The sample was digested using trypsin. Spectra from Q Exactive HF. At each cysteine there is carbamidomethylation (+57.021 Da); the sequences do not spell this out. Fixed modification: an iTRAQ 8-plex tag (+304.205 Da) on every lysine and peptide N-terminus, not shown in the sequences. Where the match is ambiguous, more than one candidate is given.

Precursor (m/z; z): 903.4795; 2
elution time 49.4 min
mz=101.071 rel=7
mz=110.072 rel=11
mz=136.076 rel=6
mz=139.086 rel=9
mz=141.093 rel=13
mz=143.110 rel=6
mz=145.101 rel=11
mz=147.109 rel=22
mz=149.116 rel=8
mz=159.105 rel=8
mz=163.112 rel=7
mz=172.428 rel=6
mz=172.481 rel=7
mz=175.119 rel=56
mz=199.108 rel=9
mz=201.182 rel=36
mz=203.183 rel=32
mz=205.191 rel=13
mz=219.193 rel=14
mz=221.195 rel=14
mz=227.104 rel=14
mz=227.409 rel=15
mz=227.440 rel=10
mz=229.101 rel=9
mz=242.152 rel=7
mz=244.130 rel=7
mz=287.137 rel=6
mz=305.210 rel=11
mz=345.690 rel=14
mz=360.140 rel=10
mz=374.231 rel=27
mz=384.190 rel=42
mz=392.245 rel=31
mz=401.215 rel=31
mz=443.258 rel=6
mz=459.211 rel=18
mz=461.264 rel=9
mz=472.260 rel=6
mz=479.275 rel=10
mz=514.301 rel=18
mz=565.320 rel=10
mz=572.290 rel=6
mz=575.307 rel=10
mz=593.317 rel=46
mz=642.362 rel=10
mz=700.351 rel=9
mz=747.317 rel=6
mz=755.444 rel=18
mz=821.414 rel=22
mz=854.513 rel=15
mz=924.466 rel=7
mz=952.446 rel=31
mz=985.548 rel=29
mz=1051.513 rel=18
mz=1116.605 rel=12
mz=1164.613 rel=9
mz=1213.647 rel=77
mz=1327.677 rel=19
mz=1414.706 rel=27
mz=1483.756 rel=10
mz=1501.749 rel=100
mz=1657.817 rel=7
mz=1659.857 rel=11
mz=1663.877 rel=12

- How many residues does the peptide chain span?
  Its length is 13 residues.

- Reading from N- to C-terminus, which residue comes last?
  Arginine, i.e. R.

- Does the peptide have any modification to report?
  No, nothing to report.

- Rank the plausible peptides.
  SSNPMMVLQLPER - almost certain, 99%

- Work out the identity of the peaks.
  101.071: imm(Q) | 175.119: y(1) | 199.108: internal PE-CO | 227.104: internal PE | 229.101: internal PM | 242.152: internal LQ | 287.137: y(2)-NH3 | 305.210: intact tag | 360.140: internal PMM | 384.190: y(3)-NH3 | 392.245: b(1) | 401.215: y(3) | 459.211: internal PMMV | 461.264: b(2)-H2O | 472.260: internal MVLQ | 479.275: b(2) | 514.301: y(4) | 565.320: a(3) | 572.290: internal PMMVL | 575.307: b(3)-H2O | 593.317: b(3) | 642.362: y(5) | 700.351: internal PMMVLQ | 755.444: y(6) | 821.414: b(5) | 854.513: y(7) | 924.466: a(6) | 952.446: b(6) | 985.548: y(8) | 1051.513: b(7) | 1116.605: y(9) | 1164.613: b(8) | 1213.647: y(10) | 1327.677: y(11) | 1414.706: y(12)

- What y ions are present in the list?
  y1, y3, y4, y5, y6, y7, y8, y9, y10, y11 and y12.